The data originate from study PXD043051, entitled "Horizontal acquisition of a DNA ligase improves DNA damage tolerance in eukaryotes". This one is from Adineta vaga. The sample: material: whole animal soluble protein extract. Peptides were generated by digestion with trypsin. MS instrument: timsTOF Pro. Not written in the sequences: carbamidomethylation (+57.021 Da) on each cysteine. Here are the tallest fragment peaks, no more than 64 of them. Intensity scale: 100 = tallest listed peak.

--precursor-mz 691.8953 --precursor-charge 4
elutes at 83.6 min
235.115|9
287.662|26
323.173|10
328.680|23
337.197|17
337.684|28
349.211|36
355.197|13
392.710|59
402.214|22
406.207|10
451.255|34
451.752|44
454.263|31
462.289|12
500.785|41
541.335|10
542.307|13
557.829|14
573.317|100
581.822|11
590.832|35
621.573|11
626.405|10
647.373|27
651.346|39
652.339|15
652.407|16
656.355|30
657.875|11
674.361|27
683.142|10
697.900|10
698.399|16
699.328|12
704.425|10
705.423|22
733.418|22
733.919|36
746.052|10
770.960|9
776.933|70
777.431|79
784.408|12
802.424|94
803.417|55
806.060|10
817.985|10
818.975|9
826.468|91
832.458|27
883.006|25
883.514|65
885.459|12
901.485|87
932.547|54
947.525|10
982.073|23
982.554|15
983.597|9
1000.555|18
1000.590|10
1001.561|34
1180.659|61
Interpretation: HLPPQTQVVLVSATLPHEILEITTK
Match probability: 0.99
Mods: none; Molecular formula: C126H210N32O37; Monoisotopic mass: 2763.5535 Da; Cleavages seen: 15 of 24; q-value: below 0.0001; Stretches of unproven order: H1-Q5, H17-I19, L20-E21, T23-K25
Peaks accounted for:
- y5-17^2, 287.662
- internal PPQ, 323.173
- b6-18^2, 328.680
- b6^2, 337.684
- y3, 349.211
- b7-18^2, 392.710
- b8^2, 451.255
- y4, 462.289
- b9^2, 500.785
- y9^2, 542.307
- b5, 573.317
- y10-18^2, 581.822
- y10^2, 590.832
- y11^2, 647.373
- internal PPQTQV, 651.346
- b6-18, 656.355
- b6, 674.361
- y12^2, 697.900
- y12^2 iso1, 698.399
- y6, 704.425
- y13^2, 733.418
- y13^2 iso1, 733.919
- y14^2, 776.933
- y14^2 iso1, 777.431
- b7-18, 784.408
- b7, 802.424
- y15^2, 826.468
- y16^2, 883.006
- b8, 901.485
- y17^2, 932.547
- y18^2, 982.073
- b9-18, 982.554
- b9, 1000.555
- y10, 1180.659